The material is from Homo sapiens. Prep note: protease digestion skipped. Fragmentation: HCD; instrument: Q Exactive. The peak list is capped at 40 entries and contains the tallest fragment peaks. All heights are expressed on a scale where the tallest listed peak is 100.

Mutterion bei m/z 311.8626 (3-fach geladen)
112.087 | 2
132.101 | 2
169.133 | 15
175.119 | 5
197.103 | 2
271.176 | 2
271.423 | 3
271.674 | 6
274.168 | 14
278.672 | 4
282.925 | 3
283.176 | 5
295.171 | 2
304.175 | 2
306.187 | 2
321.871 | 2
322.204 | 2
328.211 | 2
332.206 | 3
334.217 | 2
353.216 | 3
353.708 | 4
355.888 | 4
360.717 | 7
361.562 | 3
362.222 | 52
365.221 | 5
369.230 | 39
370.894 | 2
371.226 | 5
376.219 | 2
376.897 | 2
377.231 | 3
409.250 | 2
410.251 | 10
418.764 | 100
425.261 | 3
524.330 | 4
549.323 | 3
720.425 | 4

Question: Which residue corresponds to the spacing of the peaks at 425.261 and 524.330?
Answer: Observed 99.069, residue mass 99.068, matched to valine (V).

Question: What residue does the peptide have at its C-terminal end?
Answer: Leucine or isoleucine (L/I)

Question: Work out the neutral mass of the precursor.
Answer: Neutral mass: 932.566 Da; formula: (m/z − 1.00728) × 3.

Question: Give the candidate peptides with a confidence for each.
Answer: PVGRVHRL (confidence 99%)

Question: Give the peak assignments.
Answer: {"Imm-R-17": 112.087, "y1": 132.101, "a2": 169.133, "y2-17": 271.176, "parent-17(3+)": 306.187, "y5-17(2+)": 332.206, "y6-17(2+)": 360.717, "y6(2+)": 369.230, "b4": 410.251, "y7(2+)": 418.764, "y3": 425.261, "y4": 524.330, "y6-17": 720.425}

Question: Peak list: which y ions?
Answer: y1, y3, y4, y6 and y7.

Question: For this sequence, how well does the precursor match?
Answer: m/z (calc) = 311.8629; error = -0.9 ppm.

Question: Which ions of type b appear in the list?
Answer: b4.